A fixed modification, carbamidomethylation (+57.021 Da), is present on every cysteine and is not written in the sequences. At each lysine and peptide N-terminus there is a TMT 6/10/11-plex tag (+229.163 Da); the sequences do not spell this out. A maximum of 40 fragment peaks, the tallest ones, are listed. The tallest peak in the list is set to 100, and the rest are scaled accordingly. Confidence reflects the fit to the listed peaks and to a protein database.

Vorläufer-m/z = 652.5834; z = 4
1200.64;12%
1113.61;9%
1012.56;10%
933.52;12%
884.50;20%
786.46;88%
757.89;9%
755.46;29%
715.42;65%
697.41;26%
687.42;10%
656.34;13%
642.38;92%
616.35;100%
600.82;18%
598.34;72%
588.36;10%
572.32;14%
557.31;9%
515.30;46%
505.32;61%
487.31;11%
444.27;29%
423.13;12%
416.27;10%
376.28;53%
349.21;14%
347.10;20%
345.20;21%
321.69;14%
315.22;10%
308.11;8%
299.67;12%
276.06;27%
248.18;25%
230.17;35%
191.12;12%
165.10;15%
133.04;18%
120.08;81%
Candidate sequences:
1. DVATVAFCDAQSTQEIHEK | 99%
Mods: only the fixed ones | Monoisotopic mass: 2606.3052 Da | Error: -0.3 ppm | Share of listed intensity explained: 91% | Protein: C-terminal-binding protein 1 (CTBP1, Q13363) | Protein's organism: Homo sapiens | Neutral mass: 2606.304 Da | Order taken from the database: D9-Q11
Assignments: 376.28 [y1], 505.32 [y2], 642.38 [y3], 321.69 [y3++], 755.46 [y4], 884.50 [y5], 1012.56 [y6], 1113.61 [y7], 557.31 [y7++], 1200.64 [y8], 600.82 [y8++], 757.89 [y11++], 345.20 [b1], 444.27 [b2], 515.30 [b3], 616.35 [b4], 715.42 [b5], 786.46 [b6], 933.52 [b7], 656.34 [y9-NH3++], 598.34 [b4-H2O], 697.41 [b5-H2O], 416.27 [a2], 487.31 [a3], 588.36 [a4], 687.42 [a5], 276.06 [internal CD], 308.11 [internal FC], 347.10 [internal CDA], 423.13 [internal FCD], 120.08 [F immonium], 133.04 [C(cam) immonium], 230.17 [whole tag]

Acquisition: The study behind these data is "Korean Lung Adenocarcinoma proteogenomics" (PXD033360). The sample under study is from Homo sapiens. Recorded for this sample: material: lung tissue; clinical group: never-smoker lung adenocarcinoma without EGFR or ALK alteration; extract: tryptic peptides, high-pH reversed-phase fraction, global proteome; fraction: 1. The digest was prepared with trypsin. The peptide ions were fragmented by HCD; the mass spectrometer was Q Exactive.